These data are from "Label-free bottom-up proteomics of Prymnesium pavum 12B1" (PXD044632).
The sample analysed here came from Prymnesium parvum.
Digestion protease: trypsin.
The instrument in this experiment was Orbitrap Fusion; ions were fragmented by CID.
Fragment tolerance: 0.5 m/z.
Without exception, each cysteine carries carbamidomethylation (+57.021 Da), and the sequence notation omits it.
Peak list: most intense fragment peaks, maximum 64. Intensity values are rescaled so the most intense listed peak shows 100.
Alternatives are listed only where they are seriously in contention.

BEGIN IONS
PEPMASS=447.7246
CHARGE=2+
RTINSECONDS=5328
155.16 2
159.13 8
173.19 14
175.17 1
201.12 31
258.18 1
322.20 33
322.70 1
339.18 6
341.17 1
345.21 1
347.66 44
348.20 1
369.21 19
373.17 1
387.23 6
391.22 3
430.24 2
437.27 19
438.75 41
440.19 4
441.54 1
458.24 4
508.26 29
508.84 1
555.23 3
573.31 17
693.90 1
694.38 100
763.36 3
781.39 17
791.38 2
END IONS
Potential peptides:
* LSWADFR | 99%
Modified residues: none
Molecular formula: C42H59N11O11
Calculated monoisotopic mass: 893.4396 Da
Explained intensity: 95%
Backbone bonds with an ion: 6 of 6
Observed mass: 893.435 Da
Residues the ladder does not order: none
Identified fragments: imm. W (159.13), a2 (173.19), y1 (175.17), b2 (201.12), y2 (322.20), y5++ (347.66), b3-H2O (369.21), b3 (387.23), y6++ (391.22), a4 (430.24), y3 (437.27), precursor-H2O++ (438.75), b4-H2O (440.19), b4 (458.24), y4 (508.26), b5-H2O (555.23), b5 (573.31), y5 (694.38), y6-H2O (763.36), y6 (781.39)